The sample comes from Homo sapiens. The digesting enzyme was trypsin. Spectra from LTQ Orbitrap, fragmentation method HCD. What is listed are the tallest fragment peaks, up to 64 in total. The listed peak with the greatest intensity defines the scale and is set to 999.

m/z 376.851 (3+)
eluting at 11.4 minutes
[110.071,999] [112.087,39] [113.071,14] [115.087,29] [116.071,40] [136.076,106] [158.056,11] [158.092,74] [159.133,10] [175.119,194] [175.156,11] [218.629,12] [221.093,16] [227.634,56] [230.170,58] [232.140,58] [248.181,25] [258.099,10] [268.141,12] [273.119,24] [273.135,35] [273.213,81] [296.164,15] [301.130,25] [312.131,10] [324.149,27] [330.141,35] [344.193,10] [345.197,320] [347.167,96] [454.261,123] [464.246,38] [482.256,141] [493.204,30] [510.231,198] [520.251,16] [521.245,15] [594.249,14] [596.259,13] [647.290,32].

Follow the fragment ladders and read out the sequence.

With a charge of 3+, the precursor at m/z 376.851 amounts to 1127.531 Da as a neutral molecule.

The y series is read from the C-terminus and starts from water plus a proton (19.018):
y1 175.119: +156.101 = R
y3 347.167: +172.048 = possibly D + G (order not shown)
y4 510.231: +163.064 = Y
y5 647.290: +137.059 = H
Whole peptide (MH+) minus the last y ion: 481.25 = possibly D + H, after taking off the terminal +229.16 (order not shown)

b series, reading in from the N-terminus, initial value a proton (1.007):
b1 345.197: +344.190 = D with the terminal +229.16
b2 482.256: +137.059 = H

Putting the steps together: (tmt)-DHHY<gap 172.048>R. This is not a full sequence.

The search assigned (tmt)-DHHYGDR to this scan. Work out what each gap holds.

Gap 172.048 -> GD (172.048)
Whole peptide: calculated 1127.531 Da, measured 1127.531.

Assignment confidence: 0.99
Peaks accounted for:
175.119	y1
347.167	y3
510.231	y4
647.290	y5
324.149	y5++
345.197	b1
482.256	b2
158.092	y1-NH3
273.119	y2-NH3
330.141	y3-NH3
493.204	y4-NH3
464.246	b2-H2O
454.261	a2
221.093	YG internal
273.135	HY-CO internal
301.130	HY internal
110.071	imm H
112.087	imm R-NH3
136.076	imm Y
230.170	whole tag